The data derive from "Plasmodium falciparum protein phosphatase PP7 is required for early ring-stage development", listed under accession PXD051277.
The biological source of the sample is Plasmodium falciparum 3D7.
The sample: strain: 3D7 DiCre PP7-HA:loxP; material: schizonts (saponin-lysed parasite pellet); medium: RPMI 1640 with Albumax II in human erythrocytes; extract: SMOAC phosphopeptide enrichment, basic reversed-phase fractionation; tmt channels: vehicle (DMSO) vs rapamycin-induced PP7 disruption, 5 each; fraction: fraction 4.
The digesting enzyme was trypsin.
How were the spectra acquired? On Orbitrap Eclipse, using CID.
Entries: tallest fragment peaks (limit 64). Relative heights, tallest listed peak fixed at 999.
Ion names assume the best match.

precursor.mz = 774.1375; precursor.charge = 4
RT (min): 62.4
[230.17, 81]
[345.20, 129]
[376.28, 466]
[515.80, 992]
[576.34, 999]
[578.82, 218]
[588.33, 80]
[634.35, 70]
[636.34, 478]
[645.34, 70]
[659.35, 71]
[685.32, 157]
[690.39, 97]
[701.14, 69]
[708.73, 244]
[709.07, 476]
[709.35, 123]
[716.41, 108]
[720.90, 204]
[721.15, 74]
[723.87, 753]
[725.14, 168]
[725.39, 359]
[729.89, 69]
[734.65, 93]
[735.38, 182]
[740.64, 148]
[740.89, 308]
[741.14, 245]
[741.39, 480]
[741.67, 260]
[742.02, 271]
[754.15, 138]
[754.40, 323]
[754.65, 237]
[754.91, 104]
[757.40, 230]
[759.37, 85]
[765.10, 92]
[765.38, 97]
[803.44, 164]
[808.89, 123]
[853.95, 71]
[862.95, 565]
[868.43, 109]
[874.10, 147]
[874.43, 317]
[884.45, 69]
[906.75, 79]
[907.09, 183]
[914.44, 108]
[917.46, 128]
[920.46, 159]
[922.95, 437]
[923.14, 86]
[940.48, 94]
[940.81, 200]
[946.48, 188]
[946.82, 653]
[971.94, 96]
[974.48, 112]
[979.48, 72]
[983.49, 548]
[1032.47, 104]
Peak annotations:
230.17  tag ion
345.20  b1
376.28  y1
515.80  b5++
576.34  y6++
578.82  b7-H3PO4++
636.34  b8-H3PO4++
685.32  b8++
690.39  y8++
754.91  y9++
808.89  b11-H3PO4++
853.95  y11-H2O++
862.95  y11++
906.75  b18+++
907.09  b18+++ isotope
920.46  y12++
922.95  b13-H3PO4++
971.94  b13++
983.49  y14-H3PO4++
1032.47  y14++
Match: [+229.1629]-DK[+229.1629]VNDGS[+79.9663]DSEELDSSK[+229.1629]EDK[+229.1629] (near certain)
Molecular formula: C114[13C]16H214N27[15N]4O52P
Error: -0.0 ppm
Explained intensity: 42%
Backbone bonds with an ion: 8 of 18
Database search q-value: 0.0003
Source protein: Early transcribed membrane protein 10.3 (PF3D7_1016900, Q8IJM9)
Residues: 86-104
Taxon: Plasmodium falciparum
Neutral mass: 3092.521 Da
Order taken from the database: K2-D5, G6-S7, S9-E10, L12-D13, S14-D18